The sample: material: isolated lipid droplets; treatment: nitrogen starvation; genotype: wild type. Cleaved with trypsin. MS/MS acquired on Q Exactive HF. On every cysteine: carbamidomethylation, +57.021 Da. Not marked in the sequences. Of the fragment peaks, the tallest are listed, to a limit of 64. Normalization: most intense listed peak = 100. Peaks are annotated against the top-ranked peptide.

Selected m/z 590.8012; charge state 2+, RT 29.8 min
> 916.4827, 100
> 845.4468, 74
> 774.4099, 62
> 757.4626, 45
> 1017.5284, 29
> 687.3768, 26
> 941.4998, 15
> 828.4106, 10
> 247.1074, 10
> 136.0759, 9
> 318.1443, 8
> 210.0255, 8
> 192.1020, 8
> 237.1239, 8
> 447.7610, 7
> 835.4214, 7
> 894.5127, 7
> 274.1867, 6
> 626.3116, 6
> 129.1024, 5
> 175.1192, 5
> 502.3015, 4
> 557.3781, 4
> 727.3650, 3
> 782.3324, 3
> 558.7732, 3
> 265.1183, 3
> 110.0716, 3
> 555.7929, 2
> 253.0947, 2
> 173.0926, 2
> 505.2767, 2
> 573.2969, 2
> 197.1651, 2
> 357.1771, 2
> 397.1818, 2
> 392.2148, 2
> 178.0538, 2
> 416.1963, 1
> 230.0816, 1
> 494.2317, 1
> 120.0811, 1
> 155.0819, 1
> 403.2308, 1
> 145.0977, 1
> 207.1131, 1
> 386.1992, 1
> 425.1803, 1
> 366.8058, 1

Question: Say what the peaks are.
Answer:
| m/z | ion |
|---|---|
| 175.1192 | y1 |
| 274.1867 | y2 |
| 403.2308 | y3 |
| 502.3015 | y4 |
| 687.3768 | y6 |
| 774.4099 | y7 |
| 845.4468 | y8 |
| 916.4827 | y9 |
| 1017.5284 | y10 |
| 265.1183 | b2 |
| 386.1992 | y3-NH3 |
| 247.1074 | b2-H2O |
| 318.1443 | b3-H2O |
| 237.1239 | a2 |
| 145.0977 | TA-CO internal |
| 155.0819 | TA-H2O internal |
| 173.0926 | TA internal |
| 357.1771 | QVE internal |
| 136.0759 | Y immonium |

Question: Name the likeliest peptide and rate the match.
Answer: YTAASGQVEVR (very high)